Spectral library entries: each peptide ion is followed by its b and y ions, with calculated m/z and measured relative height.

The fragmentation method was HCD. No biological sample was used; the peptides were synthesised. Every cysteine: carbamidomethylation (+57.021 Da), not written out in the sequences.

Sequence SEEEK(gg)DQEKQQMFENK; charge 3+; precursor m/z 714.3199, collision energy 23
147.113	30	y(1)
217.082	400	b(2)
261.156	140	y(2)
346.124	130	b(3)
390.198	50	y(3)
462.716	20	y(7)^2+
475.167	30	b(4)
526.763	90	y(8)^2+
537.267	80	y(4)
591.285	40	y(9)^2+
609.268	30	b(9)^2+
655.314	120	y(10)^2+
668.307	80	y(5)
673.297	70	b(10)^2+
712.827	280	y(11)^2+
717.305	70	b(5)
737.326	90	b(11)^2+
796.366	80	y(6)
802.846	60	b(12)^2+
832.332	50	b(6)
833.896	240	y(12)^2+
876.381	60	b(13)^2+
898.418	330	y(13)^2+
924.424	70	y(7)
940.902	140	b(14)^2+
960.391	30	b(7)
962.939	999	y(14)^2+
997.923	40	b(15)^2+
1089.433	60	b(8)
1217.528	20	b(9)

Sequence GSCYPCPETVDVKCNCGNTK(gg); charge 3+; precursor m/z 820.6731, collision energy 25
261.156	20	y(1)
305.091	150	b(3)
362.203	20	y(2)
468.155	50	b(4)
597.771	10	y(9)^2+
725.238	10	b(6)
868.391	140	y(14)^2+
948.406	60	y(15)^2+
967.372	20	y(7)
996.932	999	y(16)^2+
1078.464	180	y(17)^2+
1095.467	10	y(8)
1194.535	20	y(9)
1309.562	10	y(10)
1735.774	20	y(14)

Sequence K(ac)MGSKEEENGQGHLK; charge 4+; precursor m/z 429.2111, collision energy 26
147.113	529	y(1)
227.642	70	y(4)^2+
260.197	350	y(2)
291.672	80	y(5)^2+
302.153	350	b(2)
320.182	160	y(6)^2+
359.175	60	b(3)
377.204	60	y(7)^2+
397.256	90	y(3)
416.697	180	b(7)^2+
446.207	80	b(4)
454.277	979	y(4)
471.564	999	y(13)^3+
481.218	290	b(8)^2+
515.244	280	y(14)^3+
538.240	170	b(9)^2+
566.751	230	b(10)^2+
582.336	220	y(5)
634.815	80	y(11)^2+
639.357	320	y(6)
706.842	390	y(13)^2+
753.400	60	y(7)
832.387	60	b(7)
961.430	60	b(8)

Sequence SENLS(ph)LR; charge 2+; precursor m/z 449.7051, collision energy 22
175.119	80	y(1)
217.082	899	b(2)
288.203	130	y(2)
331.125	170	b(3)
341.668	90	y(5)^2+
406.189	50	y(6)^2+
444.209	40	b(4)
455.201	270	y(3)
568.285	110	y(4)
682.328	999	y(5)
811.371	20	y(6)

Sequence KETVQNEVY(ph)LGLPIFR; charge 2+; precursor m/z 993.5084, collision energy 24
175.119	210	y(1)
322.187	170	y(2)
458.261	190	b(4)
532.324	999	y(4)
586.320	100	b(5)
645.408	70	y(5)
700.362	70	b(6)
702.430	350	y(6)
815.514	270	y(7)
829.405	150	b(7)
928.473	240	b(8)
929.461	80	y(15)^2+
1058.543	380	y(8)
1157.612	320	y(9)
1171.503	180	b(9)
1284.587	190	b(10)
1400.697	270	y(11)
1454.693	619	b(12)
1627.824	50	y(13)
1728.872	70	y(14)

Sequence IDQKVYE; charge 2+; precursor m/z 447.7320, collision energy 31
148.060	697	y(1)
229.118	534	b(2)
311.124	627	y(2)
357.177	139	b(3)
374.205	93	b(6)^2+
485.272	139	b(4)
538.287	604	y(4)
584.340	349	b(5)
666.346	465	y(5)
747.404	139	b(6)
781.373	999	y(6)

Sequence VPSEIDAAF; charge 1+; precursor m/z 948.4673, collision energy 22
197.128	30	b(2)
284.160	10	b(3)
413.203	140	b(4)
526.287	330	b(5)
536.271	30	y(5)
641.314	330	b(6)
665.314	20	y(6)
712.351	549	b(7)
752.346	20	y(7)
783.388	999	b(8)
849.399	120	y(8)

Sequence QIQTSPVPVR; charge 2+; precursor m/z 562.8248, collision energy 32
175.119	160	y(1)
242.150	200	b(2)
274.187	10	y(2)
284.184	50	y(5)^2+
327.700	20	y(6)^2+
370.208	60	b(3)
371.240	460	y(3)
470.309	40	y(4)
567.361	989	y(5)
654.393	490	y(6)
755.441	719	y(7)
883.500	999	y(8)
996.584	40	y(9)

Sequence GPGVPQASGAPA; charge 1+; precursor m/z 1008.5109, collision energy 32
155.081	53	b(2)
187.108	250	y(2)
212.103	118	b(3)
311.171	184	b(4)
408.224	53	b(5)
473.235	66	y(6)
536.283	105	b(6)
607.320	171	b(7)
694.352	92	b(8)
698.347	999	y(8)
751.373	118	b(9)
797.415	26	y(9)
822.410	513	b(10)

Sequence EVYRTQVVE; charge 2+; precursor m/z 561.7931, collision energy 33
148.060	559	y(1)
229.118	90	b(2)
247.129	410	y(2)
389.198	70	b(6)^2+
438.732	30	b(7)^2+
649.330	140	b(5)
731.405	120	y(6)
777.389	749	b(6)
876.457	999	b(7)
894.468	400	y(7)
975.526	260	b(8)
993.536	40	y(8)

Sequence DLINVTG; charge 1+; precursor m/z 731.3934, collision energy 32
177.087	90	y(2)
229.118	999	b(2)
276.155	40	y(3)
342.202	729	b(3)
456.245	579	b(4)
555.314	310	b(5)
656.361	40	b(6)

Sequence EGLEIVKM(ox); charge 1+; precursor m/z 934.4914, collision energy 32
166.053	70	y(1)
187.071	120	b(2)
294.148	909	y(2)
300.155	400	b(3)
393.217	490	y(3)
429.198	999	b(4)
506.301	140	y(4)
542.282	539	b(5)
635.343	30	y(5)
641.350	250	b(6)
769.445	70	b(7)
805.449	20	y(7)

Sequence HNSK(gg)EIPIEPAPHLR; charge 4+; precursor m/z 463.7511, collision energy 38
175.119	120	y(1)
213.135	10	y(3)^2+
252.109	240	b(2)
261.661	150	y(4)^2+
288.203	110	y(2)
339.141	50	b(3)
343.866	30	y(9)^3+
345.706	80	y(6)^2+
355.664	30	b(5)^2+
425.262	90	y(3)
460.733	20	b(7)^2+
505.288	80	y(12)^3+
522.315	360	y(4)
581.279	50	b(4)
593.352	90	y(5)
690.405	999	y(6)
710.322	240	b(5)
819.447	330	y(7)
823.406	40	b(6)
932.531	110	y(8)